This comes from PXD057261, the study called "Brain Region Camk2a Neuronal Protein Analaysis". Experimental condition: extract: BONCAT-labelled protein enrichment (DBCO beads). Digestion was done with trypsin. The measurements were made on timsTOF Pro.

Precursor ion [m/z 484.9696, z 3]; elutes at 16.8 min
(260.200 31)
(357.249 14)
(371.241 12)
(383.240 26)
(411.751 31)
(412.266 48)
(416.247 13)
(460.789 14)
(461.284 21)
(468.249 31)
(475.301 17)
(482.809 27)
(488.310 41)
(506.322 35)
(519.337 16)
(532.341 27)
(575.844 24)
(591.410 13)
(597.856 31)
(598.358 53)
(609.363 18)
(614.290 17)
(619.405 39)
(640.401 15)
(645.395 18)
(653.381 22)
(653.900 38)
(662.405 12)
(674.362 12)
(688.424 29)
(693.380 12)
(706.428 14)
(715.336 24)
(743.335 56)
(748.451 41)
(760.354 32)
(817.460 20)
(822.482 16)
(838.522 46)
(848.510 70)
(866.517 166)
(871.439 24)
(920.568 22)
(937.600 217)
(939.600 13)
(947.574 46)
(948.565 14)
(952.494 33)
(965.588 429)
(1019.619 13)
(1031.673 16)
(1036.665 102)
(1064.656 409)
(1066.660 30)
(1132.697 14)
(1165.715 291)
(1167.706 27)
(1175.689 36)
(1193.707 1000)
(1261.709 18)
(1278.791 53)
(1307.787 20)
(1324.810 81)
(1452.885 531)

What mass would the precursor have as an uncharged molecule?
1451.887 Da, the result of (m/z minus 1.00728) times 3.

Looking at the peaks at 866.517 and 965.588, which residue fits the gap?
It works out to 99.071, which fits valine (V) (residue mass 99.068).

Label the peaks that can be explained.
- y2, 260.200
- y4, 488.310
- y6, 688.424
- y7, 817.460
- b6^2, 383.240
- b7, 866.517
- b8, 965.588
- b9, 1064.656
- b10, 1193.707
- b11^2, 653.900
- y11-H2O, 1278.791
- b4-NH3, 506.322
- b5-NH3, 619.405
- b6-NH3, 748.451
- b7-H2O, 848.510
- b8-H2O, 947.574
- b8-NH3, 948.565
- b10-H2O, 1175.689
- b11-NH3^2, 645.395
- a7, 838.522
- a8, 937.600
- a9, 1036.665
- precursor, 1452.885

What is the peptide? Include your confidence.
RRPILETVVEIK (confidence 99%)